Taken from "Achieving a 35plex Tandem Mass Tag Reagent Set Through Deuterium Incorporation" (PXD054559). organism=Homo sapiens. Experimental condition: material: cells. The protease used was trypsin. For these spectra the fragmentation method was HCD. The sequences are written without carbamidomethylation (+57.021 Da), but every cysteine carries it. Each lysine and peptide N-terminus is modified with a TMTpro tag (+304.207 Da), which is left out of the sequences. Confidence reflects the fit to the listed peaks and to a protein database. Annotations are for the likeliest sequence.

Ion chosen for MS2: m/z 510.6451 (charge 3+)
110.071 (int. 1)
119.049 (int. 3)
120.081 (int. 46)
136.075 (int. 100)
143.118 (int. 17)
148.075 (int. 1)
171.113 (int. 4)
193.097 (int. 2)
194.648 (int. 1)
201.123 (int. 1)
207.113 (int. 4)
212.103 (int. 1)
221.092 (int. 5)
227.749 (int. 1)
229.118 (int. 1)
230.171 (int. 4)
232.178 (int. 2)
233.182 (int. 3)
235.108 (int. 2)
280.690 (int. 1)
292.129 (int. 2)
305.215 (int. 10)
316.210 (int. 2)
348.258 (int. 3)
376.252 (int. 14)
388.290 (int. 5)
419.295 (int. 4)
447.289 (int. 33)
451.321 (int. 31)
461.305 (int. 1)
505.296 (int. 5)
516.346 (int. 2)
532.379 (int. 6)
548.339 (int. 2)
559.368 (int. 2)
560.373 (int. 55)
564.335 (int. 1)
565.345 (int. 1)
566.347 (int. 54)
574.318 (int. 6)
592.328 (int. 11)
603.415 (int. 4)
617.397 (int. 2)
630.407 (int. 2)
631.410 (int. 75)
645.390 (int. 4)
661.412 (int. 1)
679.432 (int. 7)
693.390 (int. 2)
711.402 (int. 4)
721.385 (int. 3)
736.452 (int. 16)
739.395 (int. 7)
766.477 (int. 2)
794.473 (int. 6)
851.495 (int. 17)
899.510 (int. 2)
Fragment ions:
- 451.321: y_1
- 566.347: y_2
- 679.432: y_3
- 736.452: y_4
- 899.510: y_5
- 376.252: b_1
- 447.289: b_2
- 560.373: b_3
- 631.410: b_4
- 794.473: b_5
- 851.495: b_6
- 548.339: y_2-H2O
- 348.258: a_1
- 419.295: a_2
- 532.379: a_3
- 603.415: a_4
- 766.477: a_5
- 143.118: int GL-CO
- 171.113: int GL
- 193.097: int YG-CO
- 201.123: int LD-CO
- 207.113: int AY-CO
- 221.092: int YG
- 229.118: int LD
- 235.108: int AY
- 292.129: int AYG
- 136.075: imm. Y
- 305.215: intact tag
Possible peptides:
  AALAYGLDK | 0.50
  AAIAYGLDK | 0.50